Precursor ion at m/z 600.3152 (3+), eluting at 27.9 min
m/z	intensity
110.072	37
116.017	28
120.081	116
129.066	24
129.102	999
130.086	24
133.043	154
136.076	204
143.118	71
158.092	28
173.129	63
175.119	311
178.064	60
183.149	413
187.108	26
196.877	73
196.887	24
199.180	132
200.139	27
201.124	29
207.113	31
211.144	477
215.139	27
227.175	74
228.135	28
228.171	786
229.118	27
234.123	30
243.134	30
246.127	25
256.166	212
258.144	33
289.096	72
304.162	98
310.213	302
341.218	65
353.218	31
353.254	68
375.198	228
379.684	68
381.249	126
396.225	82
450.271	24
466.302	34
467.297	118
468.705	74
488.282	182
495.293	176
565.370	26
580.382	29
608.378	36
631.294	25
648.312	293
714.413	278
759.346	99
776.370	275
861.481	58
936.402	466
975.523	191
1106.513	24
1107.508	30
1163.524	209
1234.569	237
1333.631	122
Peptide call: [Carbamidomethyl]-VVPLVAGGIC[Carbamidomethyl]QC[Carbamidomethyl]LAER
Probability correct: 0.60
Neutral mass: 1797.924 Da
Assigned peaks: a1 (129.102), a2 (228.171), int PL (211.144), y7 (936.402), int PL-28 (183.149), y1 (175.119), int VPL (310.213), y5 (648.312), y6 (776.370), y11 (1234.569), y3 (375.198), b2 (256.166), y10 (1163.524), y4 (488.282), int PLVAGG (495.293), imm C(cam) (133.043), int PLVA (381.249), y12 (1333.631), y6-17 (759.346), y2 (304.162), y7(2+) (468.705), int C[Carbamidomethyl]Q (289.096), y6-18(2+) (379.684), int LVAG (341.218), b4 (466.302), b3 (353.218), y9 M+1 (1107.508), int VAG (228.135), y1-17 (158.092), b5 (565.370), int AG (129.066), y9 (1106.513)

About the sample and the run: Source species: Homo sapiens. The sample: material: sputum. Proteins were subjected to digestion with trypsin. What were the spectra measured on? Q Exactive HF.